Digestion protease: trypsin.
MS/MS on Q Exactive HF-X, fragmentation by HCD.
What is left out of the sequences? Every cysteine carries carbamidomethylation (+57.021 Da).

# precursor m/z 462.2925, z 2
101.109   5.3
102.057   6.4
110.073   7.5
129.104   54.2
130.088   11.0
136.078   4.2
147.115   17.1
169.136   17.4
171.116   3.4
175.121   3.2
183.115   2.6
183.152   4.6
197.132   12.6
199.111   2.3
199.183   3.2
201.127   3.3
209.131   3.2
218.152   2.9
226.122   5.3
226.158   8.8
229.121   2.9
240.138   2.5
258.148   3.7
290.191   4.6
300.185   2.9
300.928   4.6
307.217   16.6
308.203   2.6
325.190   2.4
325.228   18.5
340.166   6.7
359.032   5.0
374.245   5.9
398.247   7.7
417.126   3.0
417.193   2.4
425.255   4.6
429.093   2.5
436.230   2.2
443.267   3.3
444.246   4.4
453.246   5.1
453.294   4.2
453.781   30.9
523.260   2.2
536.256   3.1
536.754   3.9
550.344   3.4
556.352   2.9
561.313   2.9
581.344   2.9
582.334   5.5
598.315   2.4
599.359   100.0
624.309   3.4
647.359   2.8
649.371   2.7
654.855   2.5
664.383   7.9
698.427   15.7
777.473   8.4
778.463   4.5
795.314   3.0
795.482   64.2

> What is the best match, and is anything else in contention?
KPVPQNLK
Match confidence: 99%
Alternative assignments: nothing close

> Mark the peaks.
599.359 y5
795.482 y7
129.104 y1-H2O
453.781 prec-NH3++
325.228 b3
169.136 PV-CO internal
147.115 y1
307.217 b3-H2O
698.427 y6
197.132 PV internal
130.088 y1-NH3
226.158 b2
777.473 b7
664.383 b6
398.247 y7++
340.166 PQN internal
374.245 y3
582.334 y5-NH3
101.109 a1
226.122 PQ internal
778.463 y7-NH3
550.344 b5
209.131 b2-NH3
300.185 y5++
647.359 b6-NH3
308.203 b3-NH3
325.190 VPQ internal

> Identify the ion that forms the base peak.
At m/z 599.359: y5, corresponding to the last 5 residues (PQNLK), charge 1+.

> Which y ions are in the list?
y1, y3, y5, y6 and y7.

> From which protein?
CTP synthase (pyrG, A0AAW9JQY5, Carnobacterium maltaromaticum), residues 215 to 222.

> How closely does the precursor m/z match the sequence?
The mass error is +11.3 ppm, as the calculated m/z is 462.2873.